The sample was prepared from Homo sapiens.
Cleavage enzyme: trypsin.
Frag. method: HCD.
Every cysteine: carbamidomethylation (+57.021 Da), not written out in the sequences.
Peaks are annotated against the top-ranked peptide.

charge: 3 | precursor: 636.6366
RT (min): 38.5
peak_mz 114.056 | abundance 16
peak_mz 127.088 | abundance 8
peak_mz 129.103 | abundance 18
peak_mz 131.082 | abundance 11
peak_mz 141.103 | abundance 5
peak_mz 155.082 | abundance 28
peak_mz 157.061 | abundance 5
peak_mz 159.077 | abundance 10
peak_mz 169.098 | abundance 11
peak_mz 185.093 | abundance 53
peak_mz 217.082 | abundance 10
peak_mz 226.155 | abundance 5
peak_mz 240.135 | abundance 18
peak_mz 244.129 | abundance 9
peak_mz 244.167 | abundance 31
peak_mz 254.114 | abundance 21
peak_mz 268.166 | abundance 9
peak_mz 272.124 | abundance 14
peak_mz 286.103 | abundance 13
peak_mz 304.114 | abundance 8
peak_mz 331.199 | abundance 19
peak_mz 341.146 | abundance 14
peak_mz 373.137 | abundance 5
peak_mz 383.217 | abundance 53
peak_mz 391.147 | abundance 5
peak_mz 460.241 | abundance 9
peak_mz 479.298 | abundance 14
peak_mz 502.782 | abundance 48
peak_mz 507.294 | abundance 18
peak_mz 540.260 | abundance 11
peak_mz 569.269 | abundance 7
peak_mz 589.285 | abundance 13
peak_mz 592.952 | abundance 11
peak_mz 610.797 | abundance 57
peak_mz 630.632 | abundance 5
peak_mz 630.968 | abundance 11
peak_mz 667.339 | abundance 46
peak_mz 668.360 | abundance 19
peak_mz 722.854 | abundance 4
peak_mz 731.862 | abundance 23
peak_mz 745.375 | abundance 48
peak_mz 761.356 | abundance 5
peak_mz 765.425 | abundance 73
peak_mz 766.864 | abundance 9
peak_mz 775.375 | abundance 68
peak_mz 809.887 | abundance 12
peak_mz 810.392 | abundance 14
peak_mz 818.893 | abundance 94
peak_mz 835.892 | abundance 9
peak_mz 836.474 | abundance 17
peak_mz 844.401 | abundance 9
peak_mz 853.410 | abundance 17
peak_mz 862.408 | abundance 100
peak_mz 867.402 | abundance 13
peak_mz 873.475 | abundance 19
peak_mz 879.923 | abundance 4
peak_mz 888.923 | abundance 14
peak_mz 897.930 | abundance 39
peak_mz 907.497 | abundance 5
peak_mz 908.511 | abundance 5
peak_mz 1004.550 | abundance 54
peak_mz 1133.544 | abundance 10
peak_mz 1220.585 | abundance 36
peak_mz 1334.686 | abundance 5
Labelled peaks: 244.17 (y_2 +PK), 331.20 (y_3 +S), 460.24 (y_4 +E), 589.29 (y_5 +E), 745.38 (y_7 +GV), 873.48 (y_8 +K), 1133.54 (y_10 +EM), 1220.59 (y_11 +S), 610.80 (y_11++), 667.34 (y_12++ +I), 731.86 (y_13++ +E), 775.38 (y_14++ +S), 818.89 (y_15++ +S), 862.41 (y_16++ +S), 897.93 (y_17++ +A), 114.06 (b_1 +[Acetyl]-A), 185.09 (b_2 +A), 272.12 (b_3 +S), 129.10 (y_1-H2O), 226.16 (y_2-H2O), 722.85 (y_13-H2O++), 766.86 (y_14-NH3++), 809.89 (y_15-H2O++), 853.41 (y_16-H2O++), 888.92 (y_17-H2O++), 254.11 (b_3-H2O), 341.15 (b_4-H2O), 244.13 (a_3), 630.63 (parent-H2O+++), 630.97 (parent-NH3+++), 131.08 (AS-CO internal), 159.08 (AS internal), 217.08 (SE internal), 286.10 (SSE-H2O internal), 304.11 (SSE internal), 391.15 (SSSE internal), 810.39 (y_15-H2O++ iso1)
First choice: [Acetyl]-AASSSEISEMKGVEESPK
Certainty: confident
Modified residues: acetylation on the N-terminus
Molecular formula: C78H130N20O33S
Calculated mass: 1906.8830 Da
Error: +2.6 ppm
Bonds covered: 14 of 17
From protein: Proline-rich transmembrane protein 2 (PRRT2, Q7Z6L0)
Protein positions: 2-19
Taxon: Homo sapiens
Observed mass: 1906.888 Da